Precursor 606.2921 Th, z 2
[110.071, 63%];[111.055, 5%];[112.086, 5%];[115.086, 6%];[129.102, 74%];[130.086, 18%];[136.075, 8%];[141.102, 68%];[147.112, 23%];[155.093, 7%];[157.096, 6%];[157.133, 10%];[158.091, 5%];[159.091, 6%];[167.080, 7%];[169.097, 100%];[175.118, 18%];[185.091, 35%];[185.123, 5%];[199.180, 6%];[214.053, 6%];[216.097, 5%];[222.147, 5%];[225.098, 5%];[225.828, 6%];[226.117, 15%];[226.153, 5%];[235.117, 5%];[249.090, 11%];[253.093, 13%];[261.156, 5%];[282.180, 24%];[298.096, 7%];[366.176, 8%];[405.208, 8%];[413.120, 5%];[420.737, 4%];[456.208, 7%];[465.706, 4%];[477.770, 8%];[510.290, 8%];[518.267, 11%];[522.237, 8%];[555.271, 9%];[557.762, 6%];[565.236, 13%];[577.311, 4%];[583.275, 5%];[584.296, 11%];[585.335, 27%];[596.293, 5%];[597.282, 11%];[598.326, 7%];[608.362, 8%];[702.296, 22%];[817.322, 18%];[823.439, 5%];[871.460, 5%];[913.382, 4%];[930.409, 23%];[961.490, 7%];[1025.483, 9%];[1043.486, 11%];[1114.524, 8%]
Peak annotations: 147.112 [y1 +K], 261.156 [y2 +N], 405.208 [y4 +SG], 565.236 [y5 +C[Carbamidomethyl]], 702.296 [y6 +H], 817.322 [y7 +D], 930.409 [y8 +L], 465.706 [y8++], 1043.486 [y9 +I], 1114.524 [y10 +A], 557.762 [y10++], 169.097 [b2 +PA], 282.180 [b3 +I], 510.290 [b5 +LD], 129.102 [y1-H2O], 130.086 [y1-NH3], 913.382 [y8-NH3], 1025.483 [y9-H2O], 141.102 [a2], 597.282 [parent-H2O++], 225.098 [DH-CO internal], 253.093 [DH internal], 298.096 [HC[Carbamidomethyl] internal], 366.176 [LDH internal], 413.120 [DHC[Carbamidomethyl] internal], 110.071 [immonium H]
Likeliest peptide: PAILDHC[Carbamidomethyl]SGNK
Assignment confidence: 99%
Monoisotopic mass: 1210.5765 Da; Precursor error: -5.6 ppm; Cleavages seen: 9 of 10; Protein match: Actin-related protein 8 (ACTR8, Q9H981); Protein positions: 145-155; Organism: Homo sapiens

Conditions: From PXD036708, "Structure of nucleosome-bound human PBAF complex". Species: Homo sapiens. Recorded for this sample: strain: Expi293F; material: purified recombinant PBAF complex bound to acetylated nucleosome; treatment: DSS cross-linking with ADP-BeF3. The sample was digested using trypsin. Spectra were recorded on Q Exactive using HCD fragmentation.